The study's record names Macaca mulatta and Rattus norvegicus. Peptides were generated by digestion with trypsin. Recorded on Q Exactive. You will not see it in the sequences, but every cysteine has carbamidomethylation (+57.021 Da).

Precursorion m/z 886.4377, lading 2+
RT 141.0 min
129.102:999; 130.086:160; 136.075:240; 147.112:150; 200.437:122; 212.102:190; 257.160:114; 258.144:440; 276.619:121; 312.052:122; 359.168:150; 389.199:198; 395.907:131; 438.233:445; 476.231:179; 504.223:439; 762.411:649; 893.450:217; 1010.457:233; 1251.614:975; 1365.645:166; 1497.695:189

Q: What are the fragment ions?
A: y1-H2O = 129.10; y10 = 1251.61; y6 = 762.41; y3 = 438.23; y2-NH3 = 258.14; b4-NH3 = 504.22; imm(Y) = 136.08; b8 = 1010.46; y7 = 893.45; b3-H2O = 389.20; internal NP = 212.10; b12 = 1497.70; y11 = 1365.65; y1-NH3 = 130.09; y1 = 147.11; internal NPF = 359.17; y2-H2O = 257.16

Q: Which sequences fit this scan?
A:
- KFMNPFNMPNLYQK - 99%

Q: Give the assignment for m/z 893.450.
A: m/z 893.450 is labelled y7, which refers to the last 7 residues (MPNLYQK), charge 1+.